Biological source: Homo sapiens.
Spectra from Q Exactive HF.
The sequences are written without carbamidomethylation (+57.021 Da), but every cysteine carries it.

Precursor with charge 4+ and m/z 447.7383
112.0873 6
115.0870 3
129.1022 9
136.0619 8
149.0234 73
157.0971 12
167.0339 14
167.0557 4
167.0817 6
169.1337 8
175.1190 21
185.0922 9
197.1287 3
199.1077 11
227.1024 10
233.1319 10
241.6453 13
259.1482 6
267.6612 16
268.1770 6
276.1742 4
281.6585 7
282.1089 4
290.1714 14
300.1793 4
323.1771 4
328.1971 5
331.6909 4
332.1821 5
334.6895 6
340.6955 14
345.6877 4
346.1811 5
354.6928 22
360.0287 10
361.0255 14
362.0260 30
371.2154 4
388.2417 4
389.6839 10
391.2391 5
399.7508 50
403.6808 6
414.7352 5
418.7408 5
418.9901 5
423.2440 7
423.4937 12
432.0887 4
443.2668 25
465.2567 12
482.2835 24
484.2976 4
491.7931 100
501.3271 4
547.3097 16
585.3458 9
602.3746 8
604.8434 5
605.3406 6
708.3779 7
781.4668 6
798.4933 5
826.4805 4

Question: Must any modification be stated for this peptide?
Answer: Yes. Modification list: phosphorylation on S4.

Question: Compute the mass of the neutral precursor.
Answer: It comes to 1786.924 Da, via (m/z − 1.00728) × 4.

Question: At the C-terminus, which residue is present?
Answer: Arginine, i.e. R.

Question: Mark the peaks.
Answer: Imm-R-NH3 112.0873, int(PS-CO) 157.0971, int(PS-H2O) 167.0817, int(PV-CO) 169.1337, y1 175.1190, int(PS) 185.0922, int(PV) 197.1287, int(PE-CO) 199.1077, int(PE) 227.1024, b4-H3PO4++ 241.6453, b2-NH3 268.1770, b5-H3PO4++ 290.1714, y9+++ 328.1971, b6-H3PO4++ 354.6928, y10+++ 371.2154, y3 388.2417, y7-NH3++ 391.2391, y7++ 399.7508, b6++ 403.6808, precursor-H3PO4++++ 423.2440, precursor-H3PO4++++ M+1 423.4937, y8++ 443.2668, b4-H3PO4 482.2835, y4-NH3 484.2976, y9++ 491.7931, y4 501.3271, y10-H2O++ 547.3097, y5-NH3 585.3458, y5 602.3746, y11++ 604.8434, y11++ M+1 605.3406, b6-H3PO4 708.3779, y7-NH3 781.4668, y7 798.4933

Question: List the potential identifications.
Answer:
- KRQS(ph)PEPSPVTLGRR, probability 99%

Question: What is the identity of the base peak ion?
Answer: The peak at m/z 491.7931 comes from y9++, that is, the last 9 residues (PSPVTLGRR), charge 2+.

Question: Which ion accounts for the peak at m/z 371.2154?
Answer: Peak m/z 371.2154 -> y10+++: the last 10 residues (EPSPVTLGRR), charge 3+.

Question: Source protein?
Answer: Bromodomain adjacent to zinc finger domain protein 1A (BAZ1A, Q9NRL2), residues 1410 to 1424.

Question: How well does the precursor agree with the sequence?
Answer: A theoretical m/z of 447.7374 puts the error at +2.1 ppm.